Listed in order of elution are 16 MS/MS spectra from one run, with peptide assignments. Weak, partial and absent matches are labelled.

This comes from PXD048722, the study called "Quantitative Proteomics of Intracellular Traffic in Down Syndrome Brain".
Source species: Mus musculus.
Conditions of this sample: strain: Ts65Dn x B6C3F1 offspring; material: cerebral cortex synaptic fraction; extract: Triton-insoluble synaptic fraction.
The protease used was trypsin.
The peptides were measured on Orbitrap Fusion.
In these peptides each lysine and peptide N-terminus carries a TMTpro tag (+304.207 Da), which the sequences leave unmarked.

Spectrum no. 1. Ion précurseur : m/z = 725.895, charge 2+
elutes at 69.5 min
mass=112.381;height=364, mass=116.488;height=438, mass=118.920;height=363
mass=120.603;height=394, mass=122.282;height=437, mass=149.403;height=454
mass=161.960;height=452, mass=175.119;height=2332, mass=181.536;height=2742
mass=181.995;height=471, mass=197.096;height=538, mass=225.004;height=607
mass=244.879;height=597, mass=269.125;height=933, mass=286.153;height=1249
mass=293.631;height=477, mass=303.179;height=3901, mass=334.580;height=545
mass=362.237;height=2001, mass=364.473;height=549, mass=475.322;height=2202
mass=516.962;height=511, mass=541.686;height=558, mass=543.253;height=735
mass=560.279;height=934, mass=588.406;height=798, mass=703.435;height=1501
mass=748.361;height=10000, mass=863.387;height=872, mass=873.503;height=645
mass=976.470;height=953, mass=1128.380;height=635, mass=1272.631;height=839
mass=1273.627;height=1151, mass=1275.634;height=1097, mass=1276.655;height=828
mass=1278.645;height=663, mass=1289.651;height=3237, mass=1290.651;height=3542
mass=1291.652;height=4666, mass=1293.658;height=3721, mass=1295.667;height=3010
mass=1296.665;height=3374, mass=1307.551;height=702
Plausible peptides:
1) GIIDSTAGEQR, confident
PTMs: only the fixed ones | Explained intensity: 42% | Cleavages seen: 7 of 10 | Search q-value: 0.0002 | Protein: Plasma membrane calcium-transporting ATPase 4 (Atp2b4, Q6Q477) | Organism: Mus musculus | Stretches of unproven order: S5-T6, A7-E9
Interpreted peaks: 175.12 = y1, 286.15 = y2-NH3, 303.18 = y2, 362.24 = b1, 475.32 = b2, 543.25 = y5-NH3, 560.28 = y5, 588.41 = b3, 703.44 = b4, 748.36 = y7, 863.39 = y8, 873.50 = b6-H2O, 976.47 = y9

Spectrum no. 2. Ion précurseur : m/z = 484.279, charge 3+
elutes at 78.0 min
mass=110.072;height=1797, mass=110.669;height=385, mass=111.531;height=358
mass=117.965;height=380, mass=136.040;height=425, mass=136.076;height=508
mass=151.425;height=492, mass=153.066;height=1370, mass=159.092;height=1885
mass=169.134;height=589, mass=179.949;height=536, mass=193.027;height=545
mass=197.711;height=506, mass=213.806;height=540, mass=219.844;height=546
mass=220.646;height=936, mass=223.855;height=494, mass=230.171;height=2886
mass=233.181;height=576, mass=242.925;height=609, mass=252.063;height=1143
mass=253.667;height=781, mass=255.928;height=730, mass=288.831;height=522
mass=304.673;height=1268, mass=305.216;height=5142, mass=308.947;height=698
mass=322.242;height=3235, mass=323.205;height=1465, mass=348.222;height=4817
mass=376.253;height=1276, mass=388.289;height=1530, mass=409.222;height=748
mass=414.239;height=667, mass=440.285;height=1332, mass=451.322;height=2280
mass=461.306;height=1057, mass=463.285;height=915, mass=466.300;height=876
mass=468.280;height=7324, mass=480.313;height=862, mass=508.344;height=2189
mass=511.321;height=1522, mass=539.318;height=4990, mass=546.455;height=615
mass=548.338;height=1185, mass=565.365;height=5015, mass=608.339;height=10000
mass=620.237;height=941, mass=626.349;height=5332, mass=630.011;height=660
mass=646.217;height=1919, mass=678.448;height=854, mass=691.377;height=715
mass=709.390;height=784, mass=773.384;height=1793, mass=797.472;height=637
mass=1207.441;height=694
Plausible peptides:
1) YASM(ox)INK, confident
PTMs: oxidation on M4 | Explained intensity: 51% | Cleavages seen: 6 of 6 | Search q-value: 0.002 | Protein: NADH dehydrogenase [ubiquinone] 1 alpha subcomplex subunit 3 (Ndufa3, Q9CQ91) | Organism: Mus musculus | Stretches of unproven order: none
Interpreted peaks: 136.08 = immonium Y, 305.22 = cleaved tag, 440.29 = a1, 451.32 = y1, 468.28 = b1, 511.32 = a2, 539.32 = b2, 548.34 = y2-NH3, 565.37 = y2, 608.34 = b3-H2O, 626.35 = b3, 678.45 = y3, 709.39 = b4-CH4SO, 773.38 = b4

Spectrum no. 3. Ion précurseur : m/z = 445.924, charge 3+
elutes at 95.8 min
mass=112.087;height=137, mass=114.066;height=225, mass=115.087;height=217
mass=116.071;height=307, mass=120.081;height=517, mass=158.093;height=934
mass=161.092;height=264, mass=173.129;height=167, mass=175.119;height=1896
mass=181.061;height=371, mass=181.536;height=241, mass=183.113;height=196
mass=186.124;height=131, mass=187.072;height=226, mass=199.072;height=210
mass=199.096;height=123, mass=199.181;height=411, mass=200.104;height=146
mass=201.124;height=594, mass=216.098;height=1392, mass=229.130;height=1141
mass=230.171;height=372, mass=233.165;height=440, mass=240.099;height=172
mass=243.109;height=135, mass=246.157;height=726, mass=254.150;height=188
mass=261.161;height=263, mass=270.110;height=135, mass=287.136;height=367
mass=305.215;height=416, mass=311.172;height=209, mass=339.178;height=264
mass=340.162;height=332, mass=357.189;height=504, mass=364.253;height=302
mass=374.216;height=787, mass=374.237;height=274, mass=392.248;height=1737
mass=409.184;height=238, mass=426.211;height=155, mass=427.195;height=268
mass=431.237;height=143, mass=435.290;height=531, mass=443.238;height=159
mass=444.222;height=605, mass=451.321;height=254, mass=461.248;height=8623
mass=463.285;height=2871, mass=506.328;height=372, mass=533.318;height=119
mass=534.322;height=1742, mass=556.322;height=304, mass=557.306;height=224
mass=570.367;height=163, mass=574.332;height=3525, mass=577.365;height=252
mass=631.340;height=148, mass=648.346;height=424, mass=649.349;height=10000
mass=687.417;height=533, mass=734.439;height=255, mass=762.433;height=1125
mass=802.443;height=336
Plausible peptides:
1) SAADLISQAR, confident
PTMs: only the fixed ones | Explained intensity: 85% | Cleavages seen: 9 of 9 | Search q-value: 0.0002 | Protein: Dihydropyrimidinase-related protein 3 (Dpysl3, Q62188) | Organism: Mus musculus | Stretches of unproven order: none
Interpreted peaks: 112.09 = immonium R-NH3, 158.09 = y1-NH3, 173.13 = int IS-CO, 175.12 = y1, 183.11 = int IS-H2O, 187.07 = int AD, 200.10 = int QA, 201.12 = int IS, 216.10 = int SQ, 229.13 = y2-NH3, 246.16 = y2, 287.14 = int SQA, 305.22 = cleaved tag, 357.19 = y3-NH3, 364.25 = a1, 374.22 = y3, 392.25 = b1, 435.29 = a2, 443.24 = y4-H2O, 444.22 = y4-NH3, 461.25 = y4, 463.29 = b2, 506.33 = a3, 534.32 = b3, 556.32 = y5-H2O, 557.31 = y5-NH3, 574.33 = y5, 631.34 = b4-H2O, 649.35 = b4, 687.42 = y6, 734.44 = a5, 762.43 = b5, 802.44 = y7

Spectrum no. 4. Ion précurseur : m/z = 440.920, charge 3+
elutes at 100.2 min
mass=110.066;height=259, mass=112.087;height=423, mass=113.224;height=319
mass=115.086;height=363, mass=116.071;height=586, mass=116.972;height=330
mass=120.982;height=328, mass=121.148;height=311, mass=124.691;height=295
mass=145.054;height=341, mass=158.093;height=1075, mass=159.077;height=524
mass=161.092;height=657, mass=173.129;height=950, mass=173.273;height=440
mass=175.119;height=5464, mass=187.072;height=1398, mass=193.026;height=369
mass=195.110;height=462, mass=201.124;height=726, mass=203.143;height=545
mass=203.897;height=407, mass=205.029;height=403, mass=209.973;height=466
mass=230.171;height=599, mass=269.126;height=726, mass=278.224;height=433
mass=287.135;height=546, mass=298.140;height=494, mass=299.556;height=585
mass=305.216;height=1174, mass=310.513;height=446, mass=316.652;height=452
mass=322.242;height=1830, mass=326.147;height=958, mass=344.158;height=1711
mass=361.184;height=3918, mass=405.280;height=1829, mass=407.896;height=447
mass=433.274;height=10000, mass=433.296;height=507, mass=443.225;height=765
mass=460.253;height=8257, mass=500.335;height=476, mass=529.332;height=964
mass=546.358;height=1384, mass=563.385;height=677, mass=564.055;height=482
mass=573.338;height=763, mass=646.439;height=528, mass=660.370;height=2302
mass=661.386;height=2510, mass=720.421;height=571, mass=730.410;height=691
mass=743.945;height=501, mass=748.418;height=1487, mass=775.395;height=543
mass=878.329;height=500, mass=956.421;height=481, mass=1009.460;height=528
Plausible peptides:
1) QLDSIVGER, confident
PTMs: only the fixed ones | Explained intensity: 73% | Cleavages seen: 7 of 8 | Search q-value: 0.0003 | Stretches of unproven order: G7-E8
Interpreted peaks: 112.09 = immonium R-NH3, 158.09 = y1-NH3, 159.08 = int GE-CO, 173.13 = int SI-CO, 175.12 = y1, 187.07 = int GE, 201.12 = int SI, 287.14 = y2-NH3, 305.22 = cleaved tag, 344.16 = y3-NH3, 361.18 = y3, 405.28 = a1, 433.27 = b1, 443.23 = y4-NH3, 460.25 = y4, 529.33 = b2-NH3, 546.36 = b2, 573.34 = y5, 660.37 = y6, 661.39 = b3, 720.42 = a4, 730.41 = b4-H2O, 748.42 = b4, 775.40 = y7

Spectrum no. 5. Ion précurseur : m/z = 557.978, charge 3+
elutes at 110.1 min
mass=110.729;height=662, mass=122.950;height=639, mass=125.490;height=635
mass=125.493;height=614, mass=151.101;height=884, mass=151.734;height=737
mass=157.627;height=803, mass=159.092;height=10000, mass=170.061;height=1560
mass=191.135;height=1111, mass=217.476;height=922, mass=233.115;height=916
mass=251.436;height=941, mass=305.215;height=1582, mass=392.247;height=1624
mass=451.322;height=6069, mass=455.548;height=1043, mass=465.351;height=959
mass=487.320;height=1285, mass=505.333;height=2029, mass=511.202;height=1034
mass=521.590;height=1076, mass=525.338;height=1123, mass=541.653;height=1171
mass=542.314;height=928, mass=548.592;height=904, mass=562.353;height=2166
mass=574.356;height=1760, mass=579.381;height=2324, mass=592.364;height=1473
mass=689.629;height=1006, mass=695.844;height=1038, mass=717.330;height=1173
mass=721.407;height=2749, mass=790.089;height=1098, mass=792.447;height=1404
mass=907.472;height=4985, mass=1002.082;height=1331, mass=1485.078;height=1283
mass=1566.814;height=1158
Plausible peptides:
1) SLSEADWQK, confident
PTMs: only the fixed ones | Explained intensity: 60% | Cleavages seen: 8 of 8 | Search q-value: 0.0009 | Protein: Methionine-R-sulfoxide reductase B2, mitochondrial (Msrb2, Q78J03) | Organism: Mus musculus | Stretches of unproven order: none
Interpreted peaks: 159.09 = immonium W, 305.22 = cleaved tag, 392.25 = b1, 451.32 = y1, 487.32 = b2-H2O, 505.33 = b2, 562.35 = y2-NH3, 574.36 = b3-H2O, 579.38 = y2, 592.36 = b3, 721.41 = b4, 792.45 = b5, 907.47 = b6

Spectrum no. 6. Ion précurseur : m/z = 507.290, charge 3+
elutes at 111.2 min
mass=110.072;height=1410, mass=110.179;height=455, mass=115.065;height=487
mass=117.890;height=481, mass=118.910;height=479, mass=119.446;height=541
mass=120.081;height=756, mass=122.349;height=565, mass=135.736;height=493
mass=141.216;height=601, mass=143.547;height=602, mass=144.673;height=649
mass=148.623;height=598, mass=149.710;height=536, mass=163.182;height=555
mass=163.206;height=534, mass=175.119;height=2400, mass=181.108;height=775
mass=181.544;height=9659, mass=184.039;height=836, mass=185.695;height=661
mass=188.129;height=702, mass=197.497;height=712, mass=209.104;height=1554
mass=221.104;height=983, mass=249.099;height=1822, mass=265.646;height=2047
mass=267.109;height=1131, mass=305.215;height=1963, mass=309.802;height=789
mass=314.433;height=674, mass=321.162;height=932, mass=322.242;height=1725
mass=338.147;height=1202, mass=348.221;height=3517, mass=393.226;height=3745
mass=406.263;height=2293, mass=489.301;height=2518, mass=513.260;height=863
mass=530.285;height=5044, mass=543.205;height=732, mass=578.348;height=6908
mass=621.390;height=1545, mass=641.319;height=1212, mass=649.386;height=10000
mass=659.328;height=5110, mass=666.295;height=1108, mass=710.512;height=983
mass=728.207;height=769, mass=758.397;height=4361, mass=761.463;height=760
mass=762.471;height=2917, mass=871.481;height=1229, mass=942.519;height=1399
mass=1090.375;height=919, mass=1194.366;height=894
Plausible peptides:
1) TTAALVEHAFR, confident
PTMs: only the fixed ones | Explained intensity: 66% | Cleavages seen: 8 of 10 | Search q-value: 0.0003 | Protein: Protein FAM81A (Fam81a, Q3UXZ6) | Organism: Mus musculus | Stretches of unproven order: T2-A3, A9-F10
Interpreted peaks: 110.07 = immonium H, 120.08 = immonium F, 175.12 = y1, 181.11 = int HA-CO, 209.10 = int HA, 249.10 = int EH-H2O, 265.65 = y4++, 267.11 = int EH, 305.22 = cleaved tag, 321.16 = y5-H2O++, 338.15 = int EHA, 393.23 = y3, 406.26 = b1, 489.30 = b2-H2O, 513.26 = y4-NH3, 530.29 = y4, 578.35 = b3, 621.39 = a4, 641.32 = y5-H2O, 649.39 = b4, 659.33 = y5, 758.40 = y6, 762.47 = b5, 871.48 = y7, 942.52 = y8

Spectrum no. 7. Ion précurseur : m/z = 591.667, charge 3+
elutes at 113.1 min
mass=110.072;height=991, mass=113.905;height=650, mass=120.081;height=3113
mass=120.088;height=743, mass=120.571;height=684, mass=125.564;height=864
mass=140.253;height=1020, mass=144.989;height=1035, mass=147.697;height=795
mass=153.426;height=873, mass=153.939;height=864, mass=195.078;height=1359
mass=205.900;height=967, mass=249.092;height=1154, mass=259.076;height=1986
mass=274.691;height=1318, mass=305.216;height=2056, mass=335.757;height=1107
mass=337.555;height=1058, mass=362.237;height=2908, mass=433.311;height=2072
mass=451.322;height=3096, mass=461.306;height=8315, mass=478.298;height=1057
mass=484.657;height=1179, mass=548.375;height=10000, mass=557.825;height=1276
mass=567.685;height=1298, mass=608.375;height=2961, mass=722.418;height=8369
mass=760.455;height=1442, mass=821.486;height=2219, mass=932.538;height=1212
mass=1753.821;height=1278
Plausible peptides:
1) GVFNVQM(ox)EPK, confident
PTMs: oxidation on M7 | Explained intensity: 67% | Cleavages seen: 7 of 9 | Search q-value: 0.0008 | Protein: Eukaryotic translation initiation factor 2 subunit 1 (Eif2s1, Q6ZWX6) | Organism: Mus musculus | Stretches of unproven order: Q6-E8
Interpreted peaks: 120.08 = immonium F, 274.69 = y2++, 305.22 = cleaved tag, 362.24 = b1, 433.31 = a2, 451.32 = y1, 461.31 = b2, 548.38 = y2, 608.38 = b3, 722.42 = b4, 760.46 = y4-CH4SO, 821.49 = b5

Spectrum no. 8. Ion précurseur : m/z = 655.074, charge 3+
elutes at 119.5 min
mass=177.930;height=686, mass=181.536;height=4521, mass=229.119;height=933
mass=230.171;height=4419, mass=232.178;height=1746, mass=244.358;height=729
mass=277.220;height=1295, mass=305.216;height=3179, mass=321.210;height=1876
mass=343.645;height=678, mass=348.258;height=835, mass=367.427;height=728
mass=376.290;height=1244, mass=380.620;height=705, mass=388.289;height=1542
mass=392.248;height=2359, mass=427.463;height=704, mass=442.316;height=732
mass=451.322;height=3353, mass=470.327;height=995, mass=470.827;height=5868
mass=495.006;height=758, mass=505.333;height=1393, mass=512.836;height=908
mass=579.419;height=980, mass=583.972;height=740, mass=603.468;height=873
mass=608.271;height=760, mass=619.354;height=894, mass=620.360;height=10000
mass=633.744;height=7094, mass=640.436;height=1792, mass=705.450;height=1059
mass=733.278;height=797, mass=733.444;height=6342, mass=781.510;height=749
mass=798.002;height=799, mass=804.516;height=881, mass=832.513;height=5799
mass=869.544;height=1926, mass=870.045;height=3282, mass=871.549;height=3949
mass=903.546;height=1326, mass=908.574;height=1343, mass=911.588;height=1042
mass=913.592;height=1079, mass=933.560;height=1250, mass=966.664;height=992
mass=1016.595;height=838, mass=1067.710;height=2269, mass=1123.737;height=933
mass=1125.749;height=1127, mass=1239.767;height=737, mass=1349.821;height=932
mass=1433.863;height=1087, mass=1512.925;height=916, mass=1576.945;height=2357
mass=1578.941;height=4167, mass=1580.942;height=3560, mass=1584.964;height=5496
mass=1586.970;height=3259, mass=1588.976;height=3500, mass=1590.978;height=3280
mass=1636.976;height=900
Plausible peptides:
1) SLDLVTM(ox)KK, confident
PTMs: oxidation on M7 | Explained intensity: 36% | Cleavages seen: 8 of 8 | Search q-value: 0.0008 | Stretches of unproven order: none
Interpreted peaks: 305.22 = cleaved tag, 392.25 = b1, 442.32 = y2++, 451.32 = y1, 505.33 = b2, 620.36 = b3, 633.74 = precursor-CH4SO+++, 705.45 = a4, 733.44 = b4, 804.52 = a5, 832.51 = b5, 933.56 = b6, 966.66 = y3-CH4SO, 1016.60 = b7-CH4SO, 1067.71 = y4-CH4SO

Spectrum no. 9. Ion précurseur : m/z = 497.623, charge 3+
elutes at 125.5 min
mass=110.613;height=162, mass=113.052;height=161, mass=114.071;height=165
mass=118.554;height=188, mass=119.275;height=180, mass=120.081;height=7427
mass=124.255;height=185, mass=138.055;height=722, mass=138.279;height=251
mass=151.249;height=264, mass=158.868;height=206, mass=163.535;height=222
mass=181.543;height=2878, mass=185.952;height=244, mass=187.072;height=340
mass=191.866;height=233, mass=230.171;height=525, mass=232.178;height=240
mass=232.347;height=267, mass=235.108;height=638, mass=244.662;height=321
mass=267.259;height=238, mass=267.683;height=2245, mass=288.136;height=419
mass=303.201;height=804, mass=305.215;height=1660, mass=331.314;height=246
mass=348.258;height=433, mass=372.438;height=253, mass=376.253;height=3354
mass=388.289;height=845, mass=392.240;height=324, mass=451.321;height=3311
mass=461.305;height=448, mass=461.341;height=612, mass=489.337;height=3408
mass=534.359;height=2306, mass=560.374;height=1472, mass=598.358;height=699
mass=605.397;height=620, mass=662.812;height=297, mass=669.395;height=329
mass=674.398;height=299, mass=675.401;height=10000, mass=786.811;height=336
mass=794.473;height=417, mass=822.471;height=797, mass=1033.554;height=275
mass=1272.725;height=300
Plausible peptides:
1) AIADFAM(ox)K, confident
PTMs: oxidation on M7 | Explained intensity: 71% | Cleavages seen: 7 of 7 | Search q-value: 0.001 | Protein: Adenylate cyclase type 5 (Adcy5, P84309) | Organism: Mus musculus | Stretches of unproven order: none
Interpreted peaks: 120.08 = immonium F, 187.07 = int AD, 305.22 = cleaved tag, 348.26 = a1, 376.25 = b1, 451.32 = y1, 461.34 = a2, 489.34 = b2, 534.36 = y2-CH4SO, 560.37 = b3, 598.36 = y2, 605.40 = y3-CH4SO, 669.40 = y3, 675.40 = b4, 794.47 = a5, 822.47 = b5

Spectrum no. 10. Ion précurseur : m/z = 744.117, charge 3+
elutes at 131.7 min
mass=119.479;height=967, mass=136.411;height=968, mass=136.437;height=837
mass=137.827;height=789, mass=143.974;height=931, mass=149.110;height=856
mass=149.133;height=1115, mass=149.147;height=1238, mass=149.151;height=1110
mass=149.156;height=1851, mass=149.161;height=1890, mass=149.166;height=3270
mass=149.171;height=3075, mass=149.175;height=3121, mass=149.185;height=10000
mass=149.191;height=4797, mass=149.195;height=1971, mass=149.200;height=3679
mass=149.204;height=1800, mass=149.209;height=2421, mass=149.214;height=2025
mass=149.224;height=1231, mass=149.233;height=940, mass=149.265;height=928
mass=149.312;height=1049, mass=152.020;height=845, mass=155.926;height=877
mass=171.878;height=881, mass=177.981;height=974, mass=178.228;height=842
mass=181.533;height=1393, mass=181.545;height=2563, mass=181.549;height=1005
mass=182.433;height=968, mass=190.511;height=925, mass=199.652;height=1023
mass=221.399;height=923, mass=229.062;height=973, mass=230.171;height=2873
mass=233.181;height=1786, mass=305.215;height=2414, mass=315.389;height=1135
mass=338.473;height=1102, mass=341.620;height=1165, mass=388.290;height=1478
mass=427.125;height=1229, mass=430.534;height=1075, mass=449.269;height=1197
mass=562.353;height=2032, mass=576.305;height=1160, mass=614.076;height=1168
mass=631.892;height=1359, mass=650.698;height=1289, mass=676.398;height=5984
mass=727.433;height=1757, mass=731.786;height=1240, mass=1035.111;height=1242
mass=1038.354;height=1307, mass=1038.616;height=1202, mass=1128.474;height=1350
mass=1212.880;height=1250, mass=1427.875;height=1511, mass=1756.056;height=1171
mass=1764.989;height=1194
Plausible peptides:
1) GSLNPGKQLFEK, probable
PTMs: only the fixed ones | Explained intensity: 14% | Cleavages seen: 5 of 11 | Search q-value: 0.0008 | Stretches of unproven order: G1-S2, P5-K7, Q8-L9, F10-K12
Interpreted peaks: 305.22 = cleaved tag, 449.27 = b2, 562.35 = b3, 631.89 = b7++, 676.40 = b4, 727.43 = y3

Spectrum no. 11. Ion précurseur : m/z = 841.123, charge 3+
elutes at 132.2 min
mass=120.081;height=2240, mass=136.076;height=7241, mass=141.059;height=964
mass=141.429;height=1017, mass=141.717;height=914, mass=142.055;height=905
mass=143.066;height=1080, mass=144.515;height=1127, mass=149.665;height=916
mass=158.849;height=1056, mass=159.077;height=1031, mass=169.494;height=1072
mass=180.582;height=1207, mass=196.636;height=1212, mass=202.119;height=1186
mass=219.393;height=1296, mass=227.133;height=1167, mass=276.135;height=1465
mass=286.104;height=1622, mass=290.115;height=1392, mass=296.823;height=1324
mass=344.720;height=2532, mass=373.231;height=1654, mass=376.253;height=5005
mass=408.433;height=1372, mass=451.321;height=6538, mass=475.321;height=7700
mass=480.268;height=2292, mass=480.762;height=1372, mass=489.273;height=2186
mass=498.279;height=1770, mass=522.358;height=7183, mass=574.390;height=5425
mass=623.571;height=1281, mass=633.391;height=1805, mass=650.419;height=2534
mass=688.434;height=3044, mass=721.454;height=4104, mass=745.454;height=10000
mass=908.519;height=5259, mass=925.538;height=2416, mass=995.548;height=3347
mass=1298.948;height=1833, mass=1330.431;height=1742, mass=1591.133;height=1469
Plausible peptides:
1) AVVNGYSASDTVGAGFAQAK, confident
PTMs: only the fixed ones | Explained intensity: 66% | Cleavages seen: 12 of 19 | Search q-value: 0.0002 | Protein: Heat shock 70 kDa protein 12A (Hspa12a, Q8K0U4) | Organism: Mus musculus | Stretches of unproven order: A8-A14, G15-F16
Interpreted peaks: 120.08 = immonium F, 136.08 = immonium Y, 159.08 = int SA, 276.14 = int AGF, 376.25 = b1, 451.32 = y1, 475.32 = b2, 522.36 = y2, 574.39 = b3, 633.39 = y3-NH3, 650.42 = y3, 688.43 = b4, 721.45 = y4, 745.45 = b5, 908.52 = b6, 925.54 = y6, 995.55 = b7

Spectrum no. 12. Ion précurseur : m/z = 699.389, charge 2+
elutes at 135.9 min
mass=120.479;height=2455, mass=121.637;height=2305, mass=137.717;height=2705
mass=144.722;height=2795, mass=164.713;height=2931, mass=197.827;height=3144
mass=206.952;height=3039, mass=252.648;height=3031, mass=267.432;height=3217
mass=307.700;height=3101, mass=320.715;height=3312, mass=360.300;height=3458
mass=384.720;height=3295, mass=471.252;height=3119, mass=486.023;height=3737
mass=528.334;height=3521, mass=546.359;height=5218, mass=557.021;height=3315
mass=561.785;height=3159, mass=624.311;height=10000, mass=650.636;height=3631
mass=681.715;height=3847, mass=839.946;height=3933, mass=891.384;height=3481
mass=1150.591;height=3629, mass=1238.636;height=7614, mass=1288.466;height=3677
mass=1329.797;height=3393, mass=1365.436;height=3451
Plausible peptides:
1) LGALDSFGSAR, possible
Interpreted peaks: 546.36 = b3, 624.31 = y6

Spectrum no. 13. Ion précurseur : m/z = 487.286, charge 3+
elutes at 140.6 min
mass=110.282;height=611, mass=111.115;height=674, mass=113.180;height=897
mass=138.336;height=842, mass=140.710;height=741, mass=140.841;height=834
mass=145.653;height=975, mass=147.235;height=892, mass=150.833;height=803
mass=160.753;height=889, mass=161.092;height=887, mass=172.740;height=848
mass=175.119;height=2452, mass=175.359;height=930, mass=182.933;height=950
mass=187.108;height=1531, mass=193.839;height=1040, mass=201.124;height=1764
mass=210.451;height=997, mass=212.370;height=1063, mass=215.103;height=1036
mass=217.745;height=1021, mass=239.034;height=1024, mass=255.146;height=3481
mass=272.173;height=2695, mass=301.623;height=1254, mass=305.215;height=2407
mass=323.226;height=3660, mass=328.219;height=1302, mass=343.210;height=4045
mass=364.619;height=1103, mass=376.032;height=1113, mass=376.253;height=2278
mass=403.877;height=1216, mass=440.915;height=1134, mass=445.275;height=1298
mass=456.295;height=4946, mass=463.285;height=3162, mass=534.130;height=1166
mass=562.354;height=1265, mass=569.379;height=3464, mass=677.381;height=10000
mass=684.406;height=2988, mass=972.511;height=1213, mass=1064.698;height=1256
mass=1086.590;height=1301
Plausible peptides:
1) ASVDVDLLAPR, confident
PTMs: only the fixed ones | Explained intensity: 58% | Cleavages seen: 10 of 10 | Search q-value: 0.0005 | Protein: Phospholipid phosphatase-related protein type 3 (Plppr3, Q7TPB0) | Organism: Mus musculus | Stretches of unproven order: none
Interpreted peaks: 175.12 = y1, 187.11 = int SV, 215.10 = int VD, 255.15 = y2-NH3, 272.17 = y2, 305.22 = cleaved tag, 343.21 = y3, 376.25 = b1, 445.28 = b2-H2O, 456.30 = y4, 463.29 = b2, 562.35 = b3, 569.38 = y5, 677.38 = b4, 684.41 = y6

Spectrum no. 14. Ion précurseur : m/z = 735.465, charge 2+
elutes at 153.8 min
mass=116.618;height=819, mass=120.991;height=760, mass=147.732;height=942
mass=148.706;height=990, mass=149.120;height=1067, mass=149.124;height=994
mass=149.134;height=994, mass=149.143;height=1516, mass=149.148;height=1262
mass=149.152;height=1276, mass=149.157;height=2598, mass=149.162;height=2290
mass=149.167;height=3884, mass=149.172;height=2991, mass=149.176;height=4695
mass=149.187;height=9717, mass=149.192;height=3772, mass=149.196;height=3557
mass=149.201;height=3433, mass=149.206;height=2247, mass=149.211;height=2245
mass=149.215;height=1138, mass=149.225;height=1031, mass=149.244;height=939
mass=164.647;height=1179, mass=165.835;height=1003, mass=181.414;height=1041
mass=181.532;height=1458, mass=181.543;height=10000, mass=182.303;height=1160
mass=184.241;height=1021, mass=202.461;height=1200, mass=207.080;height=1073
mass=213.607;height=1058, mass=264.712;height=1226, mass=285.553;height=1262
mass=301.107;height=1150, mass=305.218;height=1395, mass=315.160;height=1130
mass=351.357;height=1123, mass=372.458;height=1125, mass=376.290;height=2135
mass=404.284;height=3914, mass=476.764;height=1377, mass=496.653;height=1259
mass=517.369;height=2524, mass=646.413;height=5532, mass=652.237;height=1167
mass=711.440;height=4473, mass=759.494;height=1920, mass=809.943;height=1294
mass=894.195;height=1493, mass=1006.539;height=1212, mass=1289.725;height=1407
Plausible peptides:
1) IVEIPYK, possible
Interpreted peaks: 517.37 = b2, 646.41 = b3, 711.44 = y3, 759.49 = b4

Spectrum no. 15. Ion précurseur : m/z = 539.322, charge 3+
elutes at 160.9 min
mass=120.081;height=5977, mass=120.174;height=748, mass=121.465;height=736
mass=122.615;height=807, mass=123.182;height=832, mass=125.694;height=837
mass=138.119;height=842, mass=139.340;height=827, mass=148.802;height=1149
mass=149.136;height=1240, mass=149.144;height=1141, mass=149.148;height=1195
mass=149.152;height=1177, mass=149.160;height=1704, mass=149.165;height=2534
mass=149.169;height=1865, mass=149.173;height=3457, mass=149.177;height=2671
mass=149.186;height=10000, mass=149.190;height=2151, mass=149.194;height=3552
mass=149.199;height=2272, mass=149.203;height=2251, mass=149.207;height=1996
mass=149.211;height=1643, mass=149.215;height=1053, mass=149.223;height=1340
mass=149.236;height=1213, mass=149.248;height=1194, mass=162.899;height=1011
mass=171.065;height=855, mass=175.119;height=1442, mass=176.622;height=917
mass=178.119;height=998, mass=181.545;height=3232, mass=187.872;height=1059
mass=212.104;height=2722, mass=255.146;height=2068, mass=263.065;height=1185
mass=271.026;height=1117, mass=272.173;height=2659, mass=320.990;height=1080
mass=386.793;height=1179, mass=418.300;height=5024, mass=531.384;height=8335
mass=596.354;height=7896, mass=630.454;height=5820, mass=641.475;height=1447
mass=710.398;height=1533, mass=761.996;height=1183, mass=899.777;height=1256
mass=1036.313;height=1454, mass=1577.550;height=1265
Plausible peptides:
1) LIVFENPNIPR, confident
PTMs: only the fixed ones | Explained intensity: 35% | Cleavages seen: 7 of 10 | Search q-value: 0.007 | Protein: Immunoglobulin superfamily member 21 (Igsf21, Q7TNR6) | Organism: Mus musculus | Stretches of unproven order: F4-E5, P7-I9
Interpreted peaks: 120.08 = immonium F, 175.12 = y1, 255.15 = y2-NH3, 272.17 = y2, 418.30 = b1, 531.38 = b2, 596.35 = y5, 630.45 = b3, 710.40 = y6

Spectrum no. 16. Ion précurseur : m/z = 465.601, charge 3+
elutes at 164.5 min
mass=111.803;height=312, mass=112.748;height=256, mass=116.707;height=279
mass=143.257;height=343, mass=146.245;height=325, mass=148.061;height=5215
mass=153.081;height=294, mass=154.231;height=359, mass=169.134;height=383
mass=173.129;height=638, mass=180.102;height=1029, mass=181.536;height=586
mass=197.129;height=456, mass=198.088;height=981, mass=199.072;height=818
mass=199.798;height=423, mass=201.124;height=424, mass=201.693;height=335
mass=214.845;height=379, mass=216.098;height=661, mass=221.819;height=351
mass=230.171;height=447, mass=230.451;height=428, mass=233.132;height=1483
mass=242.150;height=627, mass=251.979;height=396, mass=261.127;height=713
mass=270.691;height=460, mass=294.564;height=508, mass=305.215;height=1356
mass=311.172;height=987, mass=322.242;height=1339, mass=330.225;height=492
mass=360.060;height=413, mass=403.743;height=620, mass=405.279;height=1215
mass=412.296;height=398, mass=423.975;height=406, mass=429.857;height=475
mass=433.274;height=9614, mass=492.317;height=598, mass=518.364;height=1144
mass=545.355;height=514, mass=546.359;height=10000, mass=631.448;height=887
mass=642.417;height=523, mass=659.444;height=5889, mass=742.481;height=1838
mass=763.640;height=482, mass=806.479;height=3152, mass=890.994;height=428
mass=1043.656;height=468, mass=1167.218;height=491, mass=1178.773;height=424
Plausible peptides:
1) QLLM(ox)LQSLE, confident
PTMs: oxidation on M4 | Explained intensity: 72% | Cleavages seen: 5 of 8 | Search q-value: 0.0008 | Protein: AP-2 complex subunit sigma (Ap2s1, P62743) | Organism: Mus musculus | Stretches of unproven order: L5-L8
Interpreted peaks: 148.06 = y1, 173.13 = int SL-CO, 198.09 = int QS-H2O, 201.12 = int SL, 216.10 = int QS, 233.13 = int LM(ox)-CO, 242.15 = int LQ, 261.13 = int LM(ox), 305.22 = cleaved tag, 405.28 = a1, 433.27 = b1, 518.36 = a2, 546.36 = b2, 631.45 = a3, 642.42 = b3-NH3, 659.44 = b3, 742.48 = b4-CH4SO, 806.48 = b4